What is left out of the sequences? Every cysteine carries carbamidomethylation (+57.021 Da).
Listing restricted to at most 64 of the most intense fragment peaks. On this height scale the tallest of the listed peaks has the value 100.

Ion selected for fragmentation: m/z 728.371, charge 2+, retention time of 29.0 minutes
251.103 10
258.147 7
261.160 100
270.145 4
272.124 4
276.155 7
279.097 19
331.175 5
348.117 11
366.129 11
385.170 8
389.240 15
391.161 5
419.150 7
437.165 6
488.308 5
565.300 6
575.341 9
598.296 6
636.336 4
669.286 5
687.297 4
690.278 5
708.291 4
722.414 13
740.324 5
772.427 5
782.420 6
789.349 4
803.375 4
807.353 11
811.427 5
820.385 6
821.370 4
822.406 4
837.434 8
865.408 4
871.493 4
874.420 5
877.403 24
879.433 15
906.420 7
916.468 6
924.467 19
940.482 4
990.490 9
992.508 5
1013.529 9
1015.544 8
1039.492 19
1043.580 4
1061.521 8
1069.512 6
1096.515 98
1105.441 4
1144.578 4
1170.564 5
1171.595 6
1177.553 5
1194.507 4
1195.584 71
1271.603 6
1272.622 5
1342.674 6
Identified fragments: y2 at 276.155; y3 at 389.240; y4 at 488.308; y5 at 575.341; y6 at 722.414; y7 at 837.434; y8 at 924.467; y9 at 1039.492; y10 at 1096.515; y11 at 1195.584; y11^2+ at 598.296; b2 at 261.160; y2-18 at 258.147; int(VGD) at 272.124; int(SDFS) at 437.165
Peptide candidates:
1) LFVGDSDFSVLEK | very strong, 99%
Mods: none
Theoretical neutral mass: 1454.7293 Da
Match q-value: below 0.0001
Neutral mass: 1454.727 Da

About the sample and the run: The biological source of the sample is Myxococcus xanthus. Sample details: material: cells; treatment: biotin 100 µM and cephalexin 35 µg/ml; time: 4 h; medium: 1% CTT liquid medium; extract: streptavidin enrichment of biotinylated proteins, on-bead tryptic digest. The proteins had been digested by trypsin. These are HCD spectra acquired on Orbitrap Exploris 480.